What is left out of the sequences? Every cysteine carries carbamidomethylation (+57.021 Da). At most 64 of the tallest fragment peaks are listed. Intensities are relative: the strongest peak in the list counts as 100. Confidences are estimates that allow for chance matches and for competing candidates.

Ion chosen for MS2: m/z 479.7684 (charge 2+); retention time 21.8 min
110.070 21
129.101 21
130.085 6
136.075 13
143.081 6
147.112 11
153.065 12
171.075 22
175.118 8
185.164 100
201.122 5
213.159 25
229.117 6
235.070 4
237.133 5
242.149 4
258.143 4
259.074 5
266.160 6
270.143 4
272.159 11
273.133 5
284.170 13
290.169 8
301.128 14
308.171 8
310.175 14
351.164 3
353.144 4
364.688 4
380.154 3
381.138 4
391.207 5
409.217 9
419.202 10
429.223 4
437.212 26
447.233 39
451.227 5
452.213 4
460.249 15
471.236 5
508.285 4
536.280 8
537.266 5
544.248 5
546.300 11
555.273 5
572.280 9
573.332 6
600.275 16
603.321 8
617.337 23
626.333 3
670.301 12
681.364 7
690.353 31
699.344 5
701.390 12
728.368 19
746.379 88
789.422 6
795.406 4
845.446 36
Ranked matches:
1. IVEAVHYK | 0.99
PTMs: none
Formula: C45H71N11O12
Theoretical neutral mass: 957.5284 Da
Precursor mass error: -6.4 ppm
Cleavages seen: 7 of 7
Neutral mass: 957.522 Da
Stretches of unproven order: none
Marked peaks:
110.070 21 H immonium
129.101 21 y1-H2O
130.085 6 y1-NH3
136.075 13 Y immonium
143.081 6 n/a
147.112 11 y1
153.065 12 n/a
171.075 22 n/a
175.118 8 n/a
185.164 100 a2
201.122 5 internal VE-CO
213.159 25 b2
229.117 6 internal VE
235.070 4 n/a
237.133 5 internal VH
242.149 4 n/a
258.143 4 n/a
259.074 5 n/a
266.160 6 n/a
270.143 4 n/a
272.159 11 n/a
273.133 5 internal HY-CO
284.170 13 n/a
290.169 8 n/a
301.128 14 internal HY
308.171 8 internal AVH
310.175 14 y2
351.164 3 n/a
353.144 4 n/a
364.688 4 y6-H2O 2+
380.154 3 n/a
381.138 4 n/a
391.207 5 n/a
409.217 9 n/a
419.202 10 n/a
429.223 4 y3-H2O
437.212 26 internal EAVH
447.233 39 y3
451.227 5 n/a
452.213 4 n/a
460.249 15 n/a
471.236 5 internal AVHY
508.285 4 n/a
536.280 8 n/a
537.266 5 n/a
544.248 5 n/a
546.300 11 y4
555.273 5 n/a
572.280 9 n/a
573.332 6 n/a
600.275 16 n/a
603.321 8 n/a
617.337 23 y5
626.333 3 n/a
670.301 12 n/a
681.364 7 n/a
690.353 31 n/a
699.344 5 n/a
701.390 12 n/a
728.368 19 y6-H2O
746.379 88 y6
789.422 6 n/a
795.406 4 n/a
845.446 36 y7

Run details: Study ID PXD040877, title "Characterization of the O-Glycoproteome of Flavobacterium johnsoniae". Material from Flavobacterium johnsoniae UW101 was analysed. Cleaved with trypsin. Instrument = Orbitrap Fusion Lumos.